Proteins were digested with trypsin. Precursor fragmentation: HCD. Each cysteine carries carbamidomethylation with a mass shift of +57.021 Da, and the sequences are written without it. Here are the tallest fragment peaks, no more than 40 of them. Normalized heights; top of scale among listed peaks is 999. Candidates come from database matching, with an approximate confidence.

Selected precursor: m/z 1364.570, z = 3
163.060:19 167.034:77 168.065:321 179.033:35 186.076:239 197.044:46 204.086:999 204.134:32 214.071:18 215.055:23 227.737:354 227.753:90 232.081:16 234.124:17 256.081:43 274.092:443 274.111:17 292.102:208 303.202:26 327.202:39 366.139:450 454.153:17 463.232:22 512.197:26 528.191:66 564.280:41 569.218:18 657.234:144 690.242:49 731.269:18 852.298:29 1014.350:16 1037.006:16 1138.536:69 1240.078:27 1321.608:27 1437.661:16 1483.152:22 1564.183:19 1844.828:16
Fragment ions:
204.134  y(2) +GK
303.202  y(3) +V
463.232  y(4) +C
564.280  y(5) +T
327.202  b(3) +VIN
168.065  oxonium HexNAc-2H2O
186.076  oxonium HexNAc-H2O
204.086  oxonium HexNAc
274.092  oxonium NeuAc-H2O
292.102  oxonium NeuAc
366.139  oxonium HexHexNAc
512.197  oxonium HexHexNAcFuc
528.191  oxonium Hex2HexNAc
657.234  oxonium HexHexNAcNeuAc
1037.006  Y0++
1138.536  Y1++
1240.078  Y2++
1483.152  Y5++
Proposed peptide: VINFYAGANQSMNVTCVGK, carrying an N-glycan of composition HexNAc3Hex6Fuc1NeuAc1 (+2018.708 Da) at an undetermined site [good]